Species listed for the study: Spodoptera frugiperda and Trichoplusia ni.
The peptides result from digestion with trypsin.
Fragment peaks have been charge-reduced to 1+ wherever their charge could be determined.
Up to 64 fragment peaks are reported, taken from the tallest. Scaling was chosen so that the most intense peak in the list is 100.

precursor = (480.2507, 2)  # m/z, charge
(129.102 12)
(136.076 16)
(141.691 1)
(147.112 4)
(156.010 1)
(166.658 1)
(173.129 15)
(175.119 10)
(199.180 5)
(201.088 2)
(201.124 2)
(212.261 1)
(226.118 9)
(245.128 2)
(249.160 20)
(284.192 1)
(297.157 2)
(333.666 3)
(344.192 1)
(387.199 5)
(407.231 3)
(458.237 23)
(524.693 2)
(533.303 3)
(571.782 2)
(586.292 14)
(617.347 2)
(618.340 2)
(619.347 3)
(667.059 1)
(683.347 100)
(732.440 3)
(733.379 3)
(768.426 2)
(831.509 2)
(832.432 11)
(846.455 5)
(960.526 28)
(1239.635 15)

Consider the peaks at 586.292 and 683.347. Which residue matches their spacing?
It works out to 97.055, which fits proline (P) (residue mass 97.053).

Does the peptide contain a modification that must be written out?
None to report.

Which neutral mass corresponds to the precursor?
958.487 Da, i.e. (m/z − 1.00728) × 2.

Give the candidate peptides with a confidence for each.
YIPQAPDR 98%

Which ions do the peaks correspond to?
136.076 → imm(Y)
175.119 → y1
226.118 → int PQ
249.160 → a2
297.157 → int PQA
333.666 → y6-NH3(2+)
387.199 → y3
458.237 → y4
586.292 → y5
683.347 → y6

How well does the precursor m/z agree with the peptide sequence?
From the calculated m/z, 480.2509, an error of -0.4 ppm follows.

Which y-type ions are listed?
y1, y3, y4, y5 and y6.

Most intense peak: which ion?
That's y6 at m/z 683.347, in other words the last 6 residues (PQAPDR), charge 1+.

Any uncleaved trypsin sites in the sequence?
Zero missed sites.